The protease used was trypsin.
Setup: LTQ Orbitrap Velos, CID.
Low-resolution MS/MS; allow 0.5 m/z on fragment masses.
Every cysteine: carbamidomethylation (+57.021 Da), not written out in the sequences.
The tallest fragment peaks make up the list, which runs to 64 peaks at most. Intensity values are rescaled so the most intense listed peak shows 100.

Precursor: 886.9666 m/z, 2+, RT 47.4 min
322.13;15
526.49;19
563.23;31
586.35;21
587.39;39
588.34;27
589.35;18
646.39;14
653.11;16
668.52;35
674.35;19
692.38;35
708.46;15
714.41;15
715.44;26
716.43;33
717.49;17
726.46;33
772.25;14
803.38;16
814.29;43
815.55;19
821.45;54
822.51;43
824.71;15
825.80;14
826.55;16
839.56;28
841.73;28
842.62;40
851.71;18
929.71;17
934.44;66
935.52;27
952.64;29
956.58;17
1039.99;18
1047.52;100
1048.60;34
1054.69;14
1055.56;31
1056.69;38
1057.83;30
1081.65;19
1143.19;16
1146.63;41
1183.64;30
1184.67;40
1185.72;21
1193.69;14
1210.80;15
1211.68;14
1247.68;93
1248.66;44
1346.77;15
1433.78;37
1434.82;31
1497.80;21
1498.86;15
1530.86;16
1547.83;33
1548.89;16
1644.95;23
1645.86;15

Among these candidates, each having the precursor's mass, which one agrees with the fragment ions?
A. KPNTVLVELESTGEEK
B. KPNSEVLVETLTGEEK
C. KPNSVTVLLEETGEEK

Result: C, KPNSVTVLLEETGEEK.

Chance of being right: 0.99
Explained peaks:
- 563.23: y5
- 692.38: y6
- 821.45: y7
- 934.44: y8
- 1047.52: y9
- 1146.63: y10
- 1247.68: y11
- 1346.77: y12
- 1433.78: y13
- 1547.83: y14
- 1644.95: y15
- 526.49: b5
- 726.46: b7
- 839.56: b8
- 952.64: b9
- 1081.65: b10
- 1210.80: b11
- 1497.80: b14
- 803.38: y7-H2O
- 1530.86: y14-NH3
- 708.46: b7-H2O
- 1193.69: b11-NH3
- 674.35: y6-H2O or y12 2+
- 935.52: y8 13C
- 1048.60: y9 13C
- 1211.68: b11 13C
- 1248.66: y11 13C
- 1434.82: y13 13C
- 1498.86: b14 13C
- 1548.89: y14 13C
- 1645.86: y15 13C